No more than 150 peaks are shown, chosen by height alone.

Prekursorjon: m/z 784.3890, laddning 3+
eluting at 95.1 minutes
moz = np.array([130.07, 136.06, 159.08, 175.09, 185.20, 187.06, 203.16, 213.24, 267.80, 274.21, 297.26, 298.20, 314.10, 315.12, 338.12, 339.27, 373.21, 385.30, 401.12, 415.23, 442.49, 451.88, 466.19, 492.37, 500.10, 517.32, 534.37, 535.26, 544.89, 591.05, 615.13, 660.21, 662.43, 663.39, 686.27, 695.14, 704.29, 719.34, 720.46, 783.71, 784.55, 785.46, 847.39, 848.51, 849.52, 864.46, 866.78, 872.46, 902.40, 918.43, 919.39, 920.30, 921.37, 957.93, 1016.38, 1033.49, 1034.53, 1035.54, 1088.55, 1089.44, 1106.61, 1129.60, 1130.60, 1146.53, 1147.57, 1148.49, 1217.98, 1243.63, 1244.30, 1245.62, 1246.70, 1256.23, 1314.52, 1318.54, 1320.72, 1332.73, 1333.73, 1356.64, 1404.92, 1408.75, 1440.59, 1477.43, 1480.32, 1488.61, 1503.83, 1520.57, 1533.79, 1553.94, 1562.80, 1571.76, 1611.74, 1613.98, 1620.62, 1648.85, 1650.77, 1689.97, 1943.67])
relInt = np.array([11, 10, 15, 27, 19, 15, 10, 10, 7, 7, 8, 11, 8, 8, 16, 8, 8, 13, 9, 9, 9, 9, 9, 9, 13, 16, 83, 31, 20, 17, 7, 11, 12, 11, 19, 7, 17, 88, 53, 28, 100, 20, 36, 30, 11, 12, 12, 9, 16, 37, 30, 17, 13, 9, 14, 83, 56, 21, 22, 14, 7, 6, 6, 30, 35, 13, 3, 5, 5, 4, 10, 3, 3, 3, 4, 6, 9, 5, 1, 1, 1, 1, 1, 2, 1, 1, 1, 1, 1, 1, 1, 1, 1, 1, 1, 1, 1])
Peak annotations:
136.06  immonium Y
175.09  y1
203.16  b2
267.80  y4^2+
314.10  b3-H2O
338.12  y2
517.32  y9^2+ or y4-NH3
534.37  y4
535.26  y4 isotope
544.89  b10-H2O^2+
591.05  b5
660.21  b12^2+
662.43  y5
686.27  b6-H2O
704.29  b6
719.34  y6
720.46  y6 isotope
847.39  y7
872.46  y16-NH3^2+ or y16-H2O^2+
902.40  b8-H2O
918.43  y8
957.93  b18^2+
1016.38  y9-NH3
1033.49  y9
1034.53  y9 isotope
1106.61  b10
1129.60  y10-NH3
1146.53  y10
1245.62  y11
1318.54  b12
1332.73  y12
Peptide call: TTEC[Carbamidomethyl]VLSEVSVIDAQGQPVYR
P(correct): 99%
Mods: carbamidomethylation on C4; Elemental formula: C100H163N27O36S; Error: -1.0 ppm; Matched intensity: 53%; Cleavages seen: 15 of 20; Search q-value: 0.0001; Species: Danio rerio; Order not shown by the fragments: E3-V5, S7-V9

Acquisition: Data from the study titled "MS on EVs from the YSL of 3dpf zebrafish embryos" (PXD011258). Taxonomy: Danio rerio. Sample conditions: material: extracellular vesicles. Proteolytic enzyme: trypsin. Precursors were fragmented using HCD; instrument: LTQ Orbitrap. Expect fragment mass errors of up to 0.5 m/z.